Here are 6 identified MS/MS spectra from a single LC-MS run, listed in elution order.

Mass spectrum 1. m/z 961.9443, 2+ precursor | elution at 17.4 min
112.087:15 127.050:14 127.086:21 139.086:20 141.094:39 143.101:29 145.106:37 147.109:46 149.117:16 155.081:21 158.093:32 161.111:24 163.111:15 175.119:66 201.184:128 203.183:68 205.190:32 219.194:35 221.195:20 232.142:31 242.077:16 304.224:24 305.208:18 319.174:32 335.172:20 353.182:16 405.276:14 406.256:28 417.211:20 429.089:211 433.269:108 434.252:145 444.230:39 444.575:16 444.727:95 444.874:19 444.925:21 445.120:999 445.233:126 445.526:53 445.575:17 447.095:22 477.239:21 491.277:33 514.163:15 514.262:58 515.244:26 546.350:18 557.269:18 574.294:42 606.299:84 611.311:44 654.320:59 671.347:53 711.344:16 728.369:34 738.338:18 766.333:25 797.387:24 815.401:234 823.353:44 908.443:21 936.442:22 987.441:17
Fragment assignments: 112.09 (immonium R-NH3), 158.09 (y1-NH3), 175.12 (y1), 232.14 (y2), 305.21 (cleaved tag), 319.17 (y3), 353.18 (int(PPGT)), 406.26 (a1), 434.25 (b1), 477.24 (y5), 491.28 (b2), 557.27 (y6-NH3), 574.29 (y6), 606.30 (b3), 654.32 (y7-NH3), 671.35 (y7), 711.34 (y8-NH3), 728.37 (y8), 738.34 (a4), 766.33 (b4), 797.39 (y9-H2O), 815.40 (y9), 823.35 (b5), 908.44 (a6), 936.44 (b6), 987.44 (y11)
Proposed peptide: [iTRAQ8plex]-EGDC[Carbamidomethyl]GLGDSGPPGTSGR
Confidence: high
Alternative assignments: none
PTMs: an iTRAQ 8-plex tag on the N-terminus and carbamidomethylation on C4
Precursor mass error: -0.1 ppm
Backbone bonds with an ion: 14 of 16
Source protein: Carboxypeptidase D (Cpd, Q9JHW1)
Position in protein: 192-208

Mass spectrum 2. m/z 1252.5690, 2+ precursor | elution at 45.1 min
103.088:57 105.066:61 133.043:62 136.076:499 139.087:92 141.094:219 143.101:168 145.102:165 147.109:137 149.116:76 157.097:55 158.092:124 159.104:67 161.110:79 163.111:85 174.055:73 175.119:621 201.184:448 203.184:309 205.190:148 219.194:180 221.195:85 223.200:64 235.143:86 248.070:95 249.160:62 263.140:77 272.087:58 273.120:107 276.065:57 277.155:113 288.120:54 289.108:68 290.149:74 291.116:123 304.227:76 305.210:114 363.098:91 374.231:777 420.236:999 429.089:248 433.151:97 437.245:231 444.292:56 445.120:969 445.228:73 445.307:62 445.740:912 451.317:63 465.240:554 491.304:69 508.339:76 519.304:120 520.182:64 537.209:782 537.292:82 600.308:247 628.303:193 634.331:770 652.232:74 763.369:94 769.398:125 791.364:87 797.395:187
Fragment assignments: 133.04 (immonium C(cam)), 136.08 (immonium Y), 158.09 (y1-NH3), 175.12 (y1), 273.12 (y2-NH3), 288.12 (int(TDA)), 305.21 (cleaved tag), 363.10 (int(DSC[Carbamidomethyl])), 433.15 (y3-NH3), 437.25 (a1), 465.24 (b1), 520.18 (y4-NH3), 537.21 (y4), 600.31 (a2), 628.30 (b2), 652.23 (y5), 763.37 (a3), 791.36 (b3)
Proposed peptide: [iTRAQ8plex]-C[Carbamidomethyl]YYSNTDAVIYVVDSC[Carbamidomethyl]DR
Confidence: fairly high
Alternative assignments: none
PTMs: an iTRAQ 8-plex tag on the N-terminus, carbamidomethylation on C1 and carbamidomethylation on C16
Precursor mass error: -2.7 ppm
Backbone bonds with an ion: 6 of 17
Source protein: ADP-ribosylation factor-like protein 1 (Arl1, P61212)
Position in protein: 80-97

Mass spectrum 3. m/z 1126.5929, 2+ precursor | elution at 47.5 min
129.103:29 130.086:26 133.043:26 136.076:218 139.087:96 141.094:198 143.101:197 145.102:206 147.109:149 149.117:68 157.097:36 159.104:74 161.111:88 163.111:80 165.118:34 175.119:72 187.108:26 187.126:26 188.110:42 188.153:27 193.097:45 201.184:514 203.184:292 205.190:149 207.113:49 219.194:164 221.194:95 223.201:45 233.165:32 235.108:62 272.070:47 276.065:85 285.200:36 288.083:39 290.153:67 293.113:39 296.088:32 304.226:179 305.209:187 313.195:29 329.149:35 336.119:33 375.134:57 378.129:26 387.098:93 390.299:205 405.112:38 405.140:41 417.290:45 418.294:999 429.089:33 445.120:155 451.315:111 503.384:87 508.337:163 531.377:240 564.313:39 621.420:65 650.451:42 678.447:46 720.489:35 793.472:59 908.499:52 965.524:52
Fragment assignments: 133.04 (immonium C(cam)), 136.08 (immonium Y), 288.08 (int(DDG)), 305.21 (cleaved tag), 336.12 (int(DGY)), 375.13 (int(C[Carbamidomethyl]DV)), 378.13 (int(FDD)), 387.10 (int(EC[Carbamidomethyl]D-H2O)), 390.30 (a1), 405.11 (int(EC[Carbamidomethyl]D)), 418.29 (b1), 451.32 (y1), 503.38 (a2), 508.34 (y2), 531.38 (b2), 621.42 (y3), 650.45 (a3), 678.45 (b3), 720.49 (y4), 793.47 (b4), 908.50 (b5), 965.52 (b6)
Proposed peptide: [iTRAQ8plex]-LLFDDGYEC[Carbamidomethyl]DVLGK[iTRAQ8plex]
Confidence: high
Alternative assignments: none
PTMs: an iTRAQ 8-plex tag on the N-terminus, carbamidomethylation on C9 and an iTRAQ 8-plex tag on K14
Precursor mass error: +2.5 ppm
Backbone bonds with an ion: 10 of 13

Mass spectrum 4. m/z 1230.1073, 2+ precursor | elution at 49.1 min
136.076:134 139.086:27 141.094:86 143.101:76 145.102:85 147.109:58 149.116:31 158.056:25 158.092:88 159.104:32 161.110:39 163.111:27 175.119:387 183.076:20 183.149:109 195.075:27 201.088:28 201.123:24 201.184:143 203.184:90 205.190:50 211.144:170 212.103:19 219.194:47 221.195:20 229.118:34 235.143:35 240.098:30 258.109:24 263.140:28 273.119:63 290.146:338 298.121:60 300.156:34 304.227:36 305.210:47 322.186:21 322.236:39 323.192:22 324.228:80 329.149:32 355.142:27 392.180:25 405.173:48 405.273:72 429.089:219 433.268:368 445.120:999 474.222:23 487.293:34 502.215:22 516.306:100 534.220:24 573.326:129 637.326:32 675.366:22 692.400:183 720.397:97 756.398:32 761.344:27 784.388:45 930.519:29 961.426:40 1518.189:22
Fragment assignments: 136.08 (immonium Y), 158.09 (y1-NH3), 175.12 (y1), 273.12 (y2-NH3), 290.15 (y2), 300.16 (int(VEA)), 305.21 (cleaved tag), 324.23 (int(PLI)), 329.15 (int(AEQ)), 392.18 (int(YVE)), 405.17 (y3), 405.27 (a1), 433.27 (b1), 487.29 (int(PLIY)), 516.31 (b2-CH4SO), 534.22 (y4), 573.33 (b3-CH4SO), 637.33 (b3), 720.40 (b4-CH4SO), 756.40 (a4), 761.34 (y6), 784.39 (b4), 961.43 (y8)
Proposed peptide: [iTRAQ8plex]-QM[Oxidation]GFPLIYVEAEQVEDDR
Confidence: high
Alternative assignments: none
PTMs: an iTRAQ 8-plex tag on the N-terminus and oxidation on M2
Precursor mass error: +0.3 ppm
Backbone bonds with an ion: 9 of 17
Source protein: Aminopeptidase (Npepps, F1M9V7)
Position in protein: 501-518

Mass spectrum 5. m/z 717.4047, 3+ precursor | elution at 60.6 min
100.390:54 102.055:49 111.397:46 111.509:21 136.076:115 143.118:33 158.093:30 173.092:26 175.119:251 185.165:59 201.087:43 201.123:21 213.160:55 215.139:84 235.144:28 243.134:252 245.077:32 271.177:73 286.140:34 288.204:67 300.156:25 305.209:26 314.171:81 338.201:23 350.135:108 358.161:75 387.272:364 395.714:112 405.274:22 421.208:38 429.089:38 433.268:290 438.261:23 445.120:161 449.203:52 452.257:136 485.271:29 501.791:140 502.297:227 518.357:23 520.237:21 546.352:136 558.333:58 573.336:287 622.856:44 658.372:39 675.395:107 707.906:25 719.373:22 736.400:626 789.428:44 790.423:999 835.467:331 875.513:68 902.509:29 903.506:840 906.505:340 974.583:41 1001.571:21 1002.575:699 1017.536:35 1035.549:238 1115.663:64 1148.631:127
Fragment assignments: 102.06 (immonium E), 136.08 (immonium Y), 158.09 (y1-NH3), 173.09 (int(EA-CO)), 175.12 (y1), 185.17 (int(LV-CO)), 201.09 (int(EA)), 213.16 (int(LV)), 215.14 (int(LE-CO)), 243.13 (int(LE)), 245.08 (int(ED)), 271.18 (y2-NH3), 286.14 (int(ADV)), 288.20 (y2), 300.16 (int(EAV)), 305.21 (cleaved tag), 314.17 (int(IEA)), 350.14 (int(YAD)), 358.16 (int(LED)), 387.27 (y3), 405.27 (a1), 433.27 (b1), 449.20 (int(VYAD)), 485.27 (y4-NH3), 502.30 (y4), 518.36 (a2), 546.35 (b2), 573.34 (y5), 658.37 (b3-NH3), 675.40 (b3), 719.37 (y6-NH3), 736.40 (y6), 790.42 (b4), 835.47 (y7), 875.51 (a5), 903.51 (b5), 906.51 (y8), 974.58 (a6), 1002.58 (b6), 1017.54 (y9-H2O), 1035.55 (y9), 1115.66 (b7), 1148.63 (y10)
Proposed peptide: [iTRAQ8plex]-QLEDLVIEAVYADVLR
Confidence: high
Alternative assignments: none
PTMs: an iTRAQ 8-plex tag on the N-terminus
Precursor mass error: -0.7 ppm
Backbone bonds with an ion: 15 of 15
Source protein: COP9 signalosome subunit 7A (Cops7a, G3V8Z9)
Position in protein: 146-161

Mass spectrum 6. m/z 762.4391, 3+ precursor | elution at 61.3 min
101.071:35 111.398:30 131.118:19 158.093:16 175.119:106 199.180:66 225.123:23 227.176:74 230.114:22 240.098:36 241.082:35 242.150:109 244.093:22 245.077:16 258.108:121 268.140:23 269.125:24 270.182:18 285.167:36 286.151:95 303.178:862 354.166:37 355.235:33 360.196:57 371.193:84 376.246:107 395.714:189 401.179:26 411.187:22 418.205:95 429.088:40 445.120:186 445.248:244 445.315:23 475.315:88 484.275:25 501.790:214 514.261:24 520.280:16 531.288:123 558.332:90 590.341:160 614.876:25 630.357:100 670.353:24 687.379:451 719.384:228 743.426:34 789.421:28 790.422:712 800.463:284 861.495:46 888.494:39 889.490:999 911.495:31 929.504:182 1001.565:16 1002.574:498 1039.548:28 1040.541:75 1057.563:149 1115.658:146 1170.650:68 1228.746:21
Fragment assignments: 101.07 (immonium Q), 158.09 (y1-NH3), 175.12 (y1), 199.18 (int(IL-CO)), 227.18 (int(IL)), 230.11 (int(QE-CO)), 240.10 (int(QE-H2O)), 242.15 (int(LQ)), 244.09 (int(DQ)), 245.08 (int(DE)), 258.11 (int(QE)), 270.18 (int(IGV)), 285.17 (y2-H2O), 286.15 (y2-NH3), 303.18 (y2), 355.24 (int(LLQ)), 371.19 (int(LQE)), 376.25 (b1), 401.18 (y3-NH3), 418.21 (y3), 475.32 (b2), 484.28 (int(LLQE)), 514.26 (y4-NH3), 520.28 (y9-H2O²⁺), 531.29 (y4), 590.34 (b3), 630.36 (y5), 670.35 (y6-NH3), 687.38 (y6), 719.38 (b4), 790.42 (b5), 800.46 (y7), 861.50 (a6), 889.49 (b6), 911.50 (y8-H2O), 929.50 (y8), 1002.57 (b7), 1039.55 (y9-H2O), 1040.54 (y9-NH3), 1057.56 (y9), 1115.66 (b8), 1170.65 (y10), 1228.75 (b9)
Proposed peptide: [iTRAQ8plex]-AVDEAVILLQEIGVLDQR
Confidence: high
Alternative assignments: none
PTMs: an iTRAQ 8-plex tag on the N-terminus
Precursor mass error: +0.4 ppm
Backbone bonds with an ion: 17 of 17
Source protein: ATP-dependent RNA helicase DHX30 (Dhx30, Q5BJS0)
Position in protein: 847-864

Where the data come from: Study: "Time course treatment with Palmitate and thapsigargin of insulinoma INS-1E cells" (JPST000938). The analysed material came from Rattus rattus. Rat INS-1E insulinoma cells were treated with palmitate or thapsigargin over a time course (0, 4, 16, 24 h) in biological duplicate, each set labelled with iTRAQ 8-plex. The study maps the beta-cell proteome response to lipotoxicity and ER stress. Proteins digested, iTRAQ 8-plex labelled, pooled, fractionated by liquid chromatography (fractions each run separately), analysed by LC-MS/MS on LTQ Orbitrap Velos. Sample details: material: INS-1E insulinoma cells; strain: INS-1E. For digestion, trypsin was used. How were the spectra acquired? On LTQ Orbitrap Velos, using HCD.